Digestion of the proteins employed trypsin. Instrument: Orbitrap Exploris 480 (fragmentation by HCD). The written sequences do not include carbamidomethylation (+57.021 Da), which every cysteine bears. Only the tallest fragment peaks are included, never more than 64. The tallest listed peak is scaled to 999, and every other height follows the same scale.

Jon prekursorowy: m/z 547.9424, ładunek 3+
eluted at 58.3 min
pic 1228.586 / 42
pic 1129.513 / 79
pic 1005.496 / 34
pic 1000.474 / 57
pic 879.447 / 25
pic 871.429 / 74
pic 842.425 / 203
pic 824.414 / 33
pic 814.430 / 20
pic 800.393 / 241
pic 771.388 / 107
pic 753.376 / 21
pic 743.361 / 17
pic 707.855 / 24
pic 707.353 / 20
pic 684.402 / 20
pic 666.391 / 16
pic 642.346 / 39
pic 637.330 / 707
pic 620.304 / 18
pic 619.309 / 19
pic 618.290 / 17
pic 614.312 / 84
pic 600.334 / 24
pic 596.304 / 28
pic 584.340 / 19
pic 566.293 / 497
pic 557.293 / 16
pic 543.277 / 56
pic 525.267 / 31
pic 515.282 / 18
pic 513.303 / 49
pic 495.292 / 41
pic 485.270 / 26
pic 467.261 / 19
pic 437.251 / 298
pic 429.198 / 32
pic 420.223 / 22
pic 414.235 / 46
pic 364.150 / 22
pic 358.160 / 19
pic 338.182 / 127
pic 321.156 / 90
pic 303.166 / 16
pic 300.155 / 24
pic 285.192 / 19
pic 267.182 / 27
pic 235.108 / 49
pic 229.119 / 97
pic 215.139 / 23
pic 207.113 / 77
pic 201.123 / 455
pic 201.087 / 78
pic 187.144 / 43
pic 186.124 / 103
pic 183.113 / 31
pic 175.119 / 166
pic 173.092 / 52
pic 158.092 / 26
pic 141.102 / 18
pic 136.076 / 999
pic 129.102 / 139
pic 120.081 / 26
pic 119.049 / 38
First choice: DLGKVEEAYAEVYR (prob. 99%)
Modifications: none
Elemental formula: C73H112N18O25
Mass error: +0.5 ppm
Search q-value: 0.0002
Precursor neutral mass: 1640.805 Da
Stretches of unproven order: D1-L2, G3-K4
Ion assignments: Y immonium = 136.08; y5 = 637.33; y4 = 566.29; a2 = 201.12; y3 = 437.25; y6 = 800.39; b8 = 842.43; y1 = 175.12; y2 = 338.18; b7 = 771.39; GK internal = 186.12; b2 = 229.12; y2-NH3 = 321.16; y9 = 1129.51; EA internal = 201.09; AY-CO internal = 207.11; y7 = 871.43; y8 = 1000.47; EA-CO internal = 173.09; AY internal = 235.11; b5 = 513.30; b4 = 414.24; y10 = 1228.59; b5-H2O = 495.29; b6 = 642.35; b9 = 1005.50; b8-H2O = 824.41; VEEA internal = 429.20; y1-NH3 = 158.09; AEV internal = 300.16; y12²⁺ 13C = 707.86; EAY internal = 364.15; y3-NH3 = 420.22; b7-H2O = 753.38; a8 = 814.43; y12²⁺ = 707.35; VEE internal = 358.16; GKV internal = 285.19; y5-NH3 = 620.30